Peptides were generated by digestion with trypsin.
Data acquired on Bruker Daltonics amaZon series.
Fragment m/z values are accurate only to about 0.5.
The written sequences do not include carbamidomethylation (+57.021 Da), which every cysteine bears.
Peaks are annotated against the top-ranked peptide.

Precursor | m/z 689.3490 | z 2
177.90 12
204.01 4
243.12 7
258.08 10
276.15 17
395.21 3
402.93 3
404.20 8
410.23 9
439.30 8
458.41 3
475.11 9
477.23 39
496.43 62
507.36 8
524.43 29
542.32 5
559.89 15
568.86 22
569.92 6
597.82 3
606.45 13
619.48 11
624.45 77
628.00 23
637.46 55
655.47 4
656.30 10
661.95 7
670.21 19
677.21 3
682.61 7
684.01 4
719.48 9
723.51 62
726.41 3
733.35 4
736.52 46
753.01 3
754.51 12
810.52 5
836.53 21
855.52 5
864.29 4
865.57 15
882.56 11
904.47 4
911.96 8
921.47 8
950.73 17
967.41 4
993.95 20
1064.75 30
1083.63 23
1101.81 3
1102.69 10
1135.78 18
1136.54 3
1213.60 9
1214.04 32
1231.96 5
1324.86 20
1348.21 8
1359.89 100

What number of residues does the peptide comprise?
12 residues.

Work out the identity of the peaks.
243.12 → b2
276.15 → y2
410.23 → b4-H2O
439.30 → y3
496.43 → y4
524.43 → b5-H2O
542.32 → b5
606.45 → y5-H2O
624.45 → y5
637.46 → b6-H2O
655.47 → b6
723.51 → y6
736.52 → b7-H2O
754.51 → b7
836.53 → y7
865.57 → b8-NH3
882.56 → b8
921.47 → b9-H2O
950.73 → y8
1064.75 → y9
1102.69 → b10
1135.78 → y10
1213.60 → b11-H2O

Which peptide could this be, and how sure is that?
EIANNLVQGYEK
Estimated probability: 99%

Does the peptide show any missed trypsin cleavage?
No.

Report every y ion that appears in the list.
y2, y3, y4, y5, y6, y7, y8, y9 and y10.

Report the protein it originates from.
Trigger factor (tig, A0A975BEP6), residues 271 to 282.